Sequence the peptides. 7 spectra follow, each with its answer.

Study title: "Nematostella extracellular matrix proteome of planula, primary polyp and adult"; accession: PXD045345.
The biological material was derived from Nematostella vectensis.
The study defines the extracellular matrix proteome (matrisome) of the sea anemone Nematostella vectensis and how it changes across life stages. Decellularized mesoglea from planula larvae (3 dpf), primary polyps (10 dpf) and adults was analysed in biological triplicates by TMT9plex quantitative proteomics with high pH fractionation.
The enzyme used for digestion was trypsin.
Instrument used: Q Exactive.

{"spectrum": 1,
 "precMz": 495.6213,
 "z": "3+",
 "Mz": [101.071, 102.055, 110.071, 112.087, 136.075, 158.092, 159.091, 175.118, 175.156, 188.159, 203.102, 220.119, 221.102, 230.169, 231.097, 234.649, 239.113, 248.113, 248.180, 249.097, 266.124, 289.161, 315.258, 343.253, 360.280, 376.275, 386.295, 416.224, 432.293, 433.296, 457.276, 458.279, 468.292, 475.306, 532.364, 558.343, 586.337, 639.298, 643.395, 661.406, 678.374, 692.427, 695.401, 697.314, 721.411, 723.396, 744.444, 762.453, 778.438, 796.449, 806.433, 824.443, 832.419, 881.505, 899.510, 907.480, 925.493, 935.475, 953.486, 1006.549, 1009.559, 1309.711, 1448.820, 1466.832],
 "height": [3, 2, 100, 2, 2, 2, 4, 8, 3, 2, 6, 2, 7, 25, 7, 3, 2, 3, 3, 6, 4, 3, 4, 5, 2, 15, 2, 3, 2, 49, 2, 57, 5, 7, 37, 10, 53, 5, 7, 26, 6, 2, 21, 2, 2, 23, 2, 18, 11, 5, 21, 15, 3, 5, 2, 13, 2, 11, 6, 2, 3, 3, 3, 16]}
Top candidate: [+229.1629]-IDQHTEVGK[+229.1629], 99%
Theoretical neutral mass: 1483.8400 Da
Mass error: +1.4 ppm
Bonds covered: 8 of 8
Cleavage: one end was not made by the enzyme
Ion assignments: imm. Q (101.071), imm. E (102.055), imm. H (110.071), internal-TE-CO (203.102), internal-HT-H2O (221.102), cleaved tag (230.169), internal-TE (231.097), internal-HT (239.113), internal-QH (266.124), a1+ (315.258), b1+ (343.253), y1+ (376.275), y2+ (433.296), b2+ (458.279), y3+ (532.364), a3+ (558.343), b3+ (586.337), y4-H2O+ (643.395), y4+ (661.406), a4+ (695.401), b4+ (723.396), y5-H2O+ (744.444), y5+ (762.453), a5+ (796.449), b5-H2O+ (806.433), b5+ (824.443), y6-H2O+ (881.505), y6+ (899.510), a6+ (925.493), b6-H2O+ (935.475), b6+ (953.486), y7-H2O+ (1009.559)

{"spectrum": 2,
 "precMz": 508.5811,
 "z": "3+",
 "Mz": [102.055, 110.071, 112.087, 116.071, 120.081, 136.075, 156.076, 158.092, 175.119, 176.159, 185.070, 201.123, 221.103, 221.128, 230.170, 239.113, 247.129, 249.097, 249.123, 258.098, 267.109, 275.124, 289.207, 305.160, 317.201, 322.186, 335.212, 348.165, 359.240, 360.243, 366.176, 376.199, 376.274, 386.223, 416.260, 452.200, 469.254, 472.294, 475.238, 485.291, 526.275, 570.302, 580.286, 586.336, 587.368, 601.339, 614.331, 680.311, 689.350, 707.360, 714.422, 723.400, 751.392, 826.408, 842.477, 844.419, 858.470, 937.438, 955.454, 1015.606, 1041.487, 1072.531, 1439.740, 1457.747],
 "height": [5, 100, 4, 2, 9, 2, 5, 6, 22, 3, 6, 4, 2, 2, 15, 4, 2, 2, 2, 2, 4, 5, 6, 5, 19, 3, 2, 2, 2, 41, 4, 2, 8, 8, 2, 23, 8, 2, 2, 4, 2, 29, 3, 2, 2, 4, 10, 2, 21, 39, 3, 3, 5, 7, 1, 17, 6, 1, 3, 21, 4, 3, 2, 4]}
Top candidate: [+229.1629]-C[+47.9847]AVEHHTFFR, 90%
Theoretical neutral mass: 1522.7190 Da
Mass error: +1.6 ppm
Bonds covered: 7 of 9
Ion assignments: imm. E (102.055), imm. H (110.071), imm. R-NH3 (112.087), imm. F (120.081), y1-NH3+ (158.092), y1+ (175.119), internal-HT-H2O (221.103), internal-TF-CO (221.128), cleaved tag (230.170), internal-HT (239.113), internal-HH-CO (247.129), internal-EH-H2O (249.097), internal-TF (249.123), internal-EH (267.109), internal-HH (275.124), y2-NH3+ (305.160), y2+ (322.186), internal-VEH-H2O (348.165), internal-VEH (366.176), b2+ (452.200), y3+ (469.254), y4+ (570.302), b4+ (680.311), y5-H2O+ (689.350), y5+ (707.360), y6-H2O+ (826.408), y6+ (844.419), y7-H2O+ (955.454), y8+ (1072.531)

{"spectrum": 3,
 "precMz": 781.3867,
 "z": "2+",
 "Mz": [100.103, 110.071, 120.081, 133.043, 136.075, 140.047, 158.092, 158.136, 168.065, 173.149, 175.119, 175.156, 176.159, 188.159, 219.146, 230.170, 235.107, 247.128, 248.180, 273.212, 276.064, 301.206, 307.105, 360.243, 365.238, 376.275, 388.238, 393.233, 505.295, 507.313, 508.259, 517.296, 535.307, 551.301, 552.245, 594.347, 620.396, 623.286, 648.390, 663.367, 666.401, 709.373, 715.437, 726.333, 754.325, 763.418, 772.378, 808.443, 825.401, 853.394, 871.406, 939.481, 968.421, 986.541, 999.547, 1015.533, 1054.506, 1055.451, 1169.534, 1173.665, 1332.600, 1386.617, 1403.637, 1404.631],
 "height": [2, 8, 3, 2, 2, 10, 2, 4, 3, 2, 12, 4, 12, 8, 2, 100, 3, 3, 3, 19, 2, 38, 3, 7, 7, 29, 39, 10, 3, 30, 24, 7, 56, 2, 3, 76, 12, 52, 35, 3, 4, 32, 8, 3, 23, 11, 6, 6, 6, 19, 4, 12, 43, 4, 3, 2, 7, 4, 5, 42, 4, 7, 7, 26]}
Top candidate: [+229.1629]-YDDMVN[+0.9840]SMK[+229.1629], 99%
Theoretical neutral mass: 1560.7570 Da
Mass error: +1.2 ppm
Bonds covered: 8 of 8
Ion assignments: imm. Y (136.075), cleaved tag (230.170), a1+ (365.238), y1+ (376.275), b1+ (393.233), y2+ (507.313), b2+ (508.259), y3+ (594.347), b3+ (623.286), y4+ (709.373), a4+ (726.333), b4+ (754.325), precursor-H2O++ (772.378), y5+ (808.443), a5+ (825.401), b5+ (853.394), y6+ (939.481), b6+ (968.421), y7+ (1054.506), b7+ (1055.451), y8+ (1169.534)

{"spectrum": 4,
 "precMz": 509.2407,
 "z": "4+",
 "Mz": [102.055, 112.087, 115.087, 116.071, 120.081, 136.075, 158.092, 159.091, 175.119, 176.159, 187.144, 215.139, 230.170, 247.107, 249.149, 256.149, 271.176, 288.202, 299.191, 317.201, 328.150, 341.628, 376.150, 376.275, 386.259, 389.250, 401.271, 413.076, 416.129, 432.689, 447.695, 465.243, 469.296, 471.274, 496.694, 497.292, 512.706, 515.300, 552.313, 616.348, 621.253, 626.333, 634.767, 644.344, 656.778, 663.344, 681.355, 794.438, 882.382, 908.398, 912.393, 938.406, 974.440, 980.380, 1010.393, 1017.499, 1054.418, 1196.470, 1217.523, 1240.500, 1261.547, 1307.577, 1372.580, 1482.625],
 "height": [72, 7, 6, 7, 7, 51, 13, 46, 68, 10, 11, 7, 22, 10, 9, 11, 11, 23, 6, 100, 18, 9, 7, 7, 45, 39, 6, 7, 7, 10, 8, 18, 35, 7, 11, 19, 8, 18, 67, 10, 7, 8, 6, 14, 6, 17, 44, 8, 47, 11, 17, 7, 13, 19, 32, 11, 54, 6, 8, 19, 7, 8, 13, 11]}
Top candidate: [+229.1629]-SPTEEGADWIEYTLR and a potassium ion in place of a proton (+37.956 Da), position not fixed by the fragments, 90%
Ion assignments: imm. E (102.055), imm. R-NH3 (112.087), imm. Y (136.075), y1-NH3+ (158.092), imm. W (159.091), y1+ (175.119), internal-TL-CO (187.144), internal-TL (215.139), cleaved tag (230.170), y2-NH3+ (271.176), y2+ (288.202), b1+ (317.201), internal-PTE (328.150), a2+ (386.259), y3+ (389.250), b3-H2O+ (497.292), b3+ (515.300), y4+ (552.313), a4+ (616.348), b4-H2O+ (626.333), b4+ (644.344), y5-H2O+ (663.344), y5+ (681.355), y6+ (794.438), b8+ (1054.418), b9+ (1240.500), y10+ (1261.547), y11-H2O+ (1372.580), b11+ (1482.625)

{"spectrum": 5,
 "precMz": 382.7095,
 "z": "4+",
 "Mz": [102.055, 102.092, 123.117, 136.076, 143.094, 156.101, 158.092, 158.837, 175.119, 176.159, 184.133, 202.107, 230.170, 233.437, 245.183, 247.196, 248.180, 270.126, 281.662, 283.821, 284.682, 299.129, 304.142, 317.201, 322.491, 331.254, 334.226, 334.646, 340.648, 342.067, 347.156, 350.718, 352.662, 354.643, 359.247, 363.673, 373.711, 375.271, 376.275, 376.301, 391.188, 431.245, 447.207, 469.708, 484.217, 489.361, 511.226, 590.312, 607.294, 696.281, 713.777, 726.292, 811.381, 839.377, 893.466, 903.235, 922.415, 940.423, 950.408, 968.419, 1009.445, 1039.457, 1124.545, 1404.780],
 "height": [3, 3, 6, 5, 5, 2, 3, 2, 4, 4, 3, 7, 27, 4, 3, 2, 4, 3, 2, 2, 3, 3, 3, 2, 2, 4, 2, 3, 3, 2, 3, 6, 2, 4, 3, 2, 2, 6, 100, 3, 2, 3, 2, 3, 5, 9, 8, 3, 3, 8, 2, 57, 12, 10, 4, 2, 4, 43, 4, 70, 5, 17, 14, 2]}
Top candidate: [+229.1629]-SNQEIEAIK[+229.1629] with a potassium ion in place of a proton (+37.956 Da); the site is not settled, 90%
Ion assignments: imm. E (102.055), cleaved tag (230.170), y2++ (245.183), b1+ (317.201), y1-NH3+ (359.247), y1+ (376.275), b2+ (431.245), y2+ (489.361), b4+ (726.292), b5+ (839.377), a6+ (940.423), b6-H2O+ (950.408), b6+ (968.419), b7+ (1039.457)

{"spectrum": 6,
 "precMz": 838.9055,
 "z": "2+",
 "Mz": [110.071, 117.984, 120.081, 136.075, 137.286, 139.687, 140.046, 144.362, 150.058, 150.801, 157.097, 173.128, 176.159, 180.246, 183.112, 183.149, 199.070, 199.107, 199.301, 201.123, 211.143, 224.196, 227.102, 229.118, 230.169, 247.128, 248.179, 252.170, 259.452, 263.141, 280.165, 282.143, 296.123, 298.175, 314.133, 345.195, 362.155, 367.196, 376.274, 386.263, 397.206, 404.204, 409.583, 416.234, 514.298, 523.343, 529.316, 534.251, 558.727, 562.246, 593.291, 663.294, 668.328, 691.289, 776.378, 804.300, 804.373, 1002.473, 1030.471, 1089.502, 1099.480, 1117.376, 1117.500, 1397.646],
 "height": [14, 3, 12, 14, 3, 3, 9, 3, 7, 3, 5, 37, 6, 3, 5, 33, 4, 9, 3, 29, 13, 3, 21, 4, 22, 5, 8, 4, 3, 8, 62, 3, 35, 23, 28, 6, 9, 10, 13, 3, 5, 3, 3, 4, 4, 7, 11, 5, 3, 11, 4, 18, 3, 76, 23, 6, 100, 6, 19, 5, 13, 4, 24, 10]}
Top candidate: [+229.1629]-DGC[+57.0215]ELPESPISIM, 99%
Theoretical neutral mass: 1675.8000 Da
Mass error: -2.1 ppm
Bonds covered: 9 of 12
Cleavage: one end was not made by the enzyme
Ion assignments: y1+ (150.058), cleaved tag (230.169), y2+ (263.141), internal-SPI-H2O (280.165), internal-PES-H2O (296.123), internal-SPI (298.175), internal-PES (314.133), b1+ (345.195), a3+ (534.251), b3+ (562.246), a4+ (663.294), b4+ (691.289), y7+ (776.378), b5+ (804.373), a7+ (1002.473), b7+ (1030.471), a8+ (1089.502), b8-H2O+ (1099.480), b8+ (1117.500)

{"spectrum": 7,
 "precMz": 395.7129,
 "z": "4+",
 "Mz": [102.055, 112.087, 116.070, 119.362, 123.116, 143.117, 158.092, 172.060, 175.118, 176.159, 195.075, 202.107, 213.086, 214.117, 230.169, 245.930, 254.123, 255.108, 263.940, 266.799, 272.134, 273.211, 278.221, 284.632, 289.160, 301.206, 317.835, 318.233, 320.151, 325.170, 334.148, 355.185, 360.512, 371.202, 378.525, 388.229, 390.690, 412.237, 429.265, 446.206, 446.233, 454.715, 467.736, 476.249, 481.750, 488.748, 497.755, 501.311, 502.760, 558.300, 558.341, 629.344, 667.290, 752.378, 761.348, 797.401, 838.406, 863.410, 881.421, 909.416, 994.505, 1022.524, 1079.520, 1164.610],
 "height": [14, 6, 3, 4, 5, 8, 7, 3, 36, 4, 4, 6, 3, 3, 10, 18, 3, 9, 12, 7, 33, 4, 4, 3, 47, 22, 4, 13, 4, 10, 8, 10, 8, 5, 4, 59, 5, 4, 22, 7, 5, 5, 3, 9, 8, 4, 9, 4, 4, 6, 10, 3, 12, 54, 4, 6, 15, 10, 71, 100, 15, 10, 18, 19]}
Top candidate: [+229.1629]-AQEAIEIGLVNR and a calcium ion in place of two protons (+37.947 Da), position not fixed by the fragments, 90%
Ion assignments: imm. E (102.055), imm. R-NH3 (112.087), y1-NH3+ (158.092), y1+ (175.118), internal-VN (214.117), cleaved tag (230.169), y2-NH3+ (272.134), a1+ (273.211), y2+ (289.160), b1+ (301.206), y3-NH3+ (371.202), y3+ (388.229), b2-NH3+ (412.237), b2+ (429.265), y8-NH3++ (467.736), y8++ (476.249), y4+ (501.311), y9-H2O++ (502.760), b4+ (629.344), y7+ (838.406), a6+ (881.421), b6+ (909.416), y9+ (1022.524), b8+ (1079.520)